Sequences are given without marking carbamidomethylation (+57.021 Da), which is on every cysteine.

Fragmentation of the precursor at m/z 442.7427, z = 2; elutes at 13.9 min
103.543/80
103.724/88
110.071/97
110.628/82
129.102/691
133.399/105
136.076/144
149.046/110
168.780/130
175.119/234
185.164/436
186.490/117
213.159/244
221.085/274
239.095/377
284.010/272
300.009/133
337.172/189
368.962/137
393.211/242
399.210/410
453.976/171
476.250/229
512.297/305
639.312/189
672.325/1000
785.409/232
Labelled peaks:
| m/z | ion |
|---|---|
| 175.119 | y1 |
| 399.210 | y3 |
| 512.297 | y4 |
| 672.325 | y5 |
| 785.409 | y6 |
| 393.211 | y6^2+ |
| 213.159 | b2 |
| 185.164 | a2 |
| 110.071 | imm(H) |
Peptide call: VLCLHSR, almost certain, 98%
Formula: C37H65N13O10S; Theoretical neutral mass: 883.4698 Da; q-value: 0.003; From protein: Zinc finger protein 106 (ZNF106, Q9H2Y7); Protein positions: 1618-1624; Residues whose order the peaks leave open: H5-S6

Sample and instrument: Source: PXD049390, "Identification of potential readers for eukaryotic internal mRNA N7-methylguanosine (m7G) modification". Sample from Homo sapiens. Sample details: strain: HepG2; material: cell lysate; extract: biotinylated RNA probe streptavidin pull-down; fraction: gel band 03. enzyme=trypsin. Measurements were performed with Orbitrap Fusion Lumos as the instrument.